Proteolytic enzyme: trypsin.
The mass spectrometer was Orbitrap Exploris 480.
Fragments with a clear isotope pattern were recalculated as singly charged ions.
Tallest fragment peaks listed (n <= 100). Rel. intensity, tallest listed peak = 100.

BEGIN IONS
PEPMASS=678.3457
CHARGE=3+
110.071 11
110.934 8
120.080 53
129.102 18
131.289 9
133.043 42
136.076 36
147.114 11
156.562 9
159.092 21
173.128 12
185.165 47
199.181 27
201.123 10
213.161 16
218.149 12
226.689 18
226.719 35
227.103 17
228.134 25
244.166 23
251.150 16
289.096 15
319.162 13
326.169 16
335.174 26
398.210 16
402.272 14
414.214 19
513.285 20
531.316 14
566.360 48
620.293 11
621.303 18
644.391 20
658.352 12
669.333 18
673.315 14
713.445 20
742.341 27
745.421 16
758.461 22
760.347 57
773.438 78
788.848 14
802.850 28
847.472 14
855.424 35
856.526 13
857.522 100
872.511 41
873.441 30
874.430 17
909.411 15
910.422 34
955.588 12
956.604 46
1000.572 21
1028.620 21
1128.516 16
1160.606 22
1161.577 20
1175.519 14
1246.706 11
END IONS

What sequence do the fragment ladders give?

The precursor appears at m/z 678.3457 with charge 3+; its neutral mass is 2032.015 Da.

Beginning at water plus a proton (19.018), read the y ions from the C-terminus:
y1 147.114: +128.096 = K
y2 218.149: +71.035 = A
y4 402.272: +184.123 = maybe A + L/I; order not shown
y5 531.316: +129.044 = E
y6 644.391: +113.075 = L/I
y7 773.438: +129.047 = E
y8 872.511: +99.073 = V
y9 1000.572: +128.061 = Q
y10 1160.606: +160.034 = C(+57.02)
Difference between MH+ and the last y ion: 872.42 = a stretch that the mass alone does not identify

We read the b series from the N-terminus, starting from a proton (1.007):
b2 251.150: +250.143 = maybe H + L/I; order not shown
b3 414.214: +163.064 = Y
b4 513.285: +99.071 = V
b5 673.315: +160.030 = C(+57.02)
b6 760.347: +87.032 = S
b7 873.441: +113.094 = L/I

These singly charged ions give only part of the sequence: {250.143}YVC(+57.02)SLC(+57.02)QVELE{184.123}AK. L is written for L/I.

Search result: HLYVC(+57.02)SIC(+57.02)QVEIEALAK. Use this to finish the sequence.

250.143 Da is HL, whose residues add up to 250.143.
184.123 Da is AL, whose residues add up to 184.121.
Calculated mass 2032.012 Da; observed 2032.015 Da.

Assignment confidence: 0.99
Identified fragments: 773.438 (y7); 760.347 (b6); 133.043 (imm C(cam)); 872.511 (y8); 136.076 (imm Y); 855.424 (b7-H2O); 873.441 (b7); 742.341 (b6-H2O); 1160.606 (y10); 1000.572 (y9); 644.391 (y6); 513.285 (b4); 414.214 (b3); 129.102 (y1-H2O); 251.150 (b2); 531.316 (y5); 402.272 (y4); 673.315 (b5); 218.149 (y2); 110.071 (imm H); 147.114 (y1); 201.123 (y2-NH3)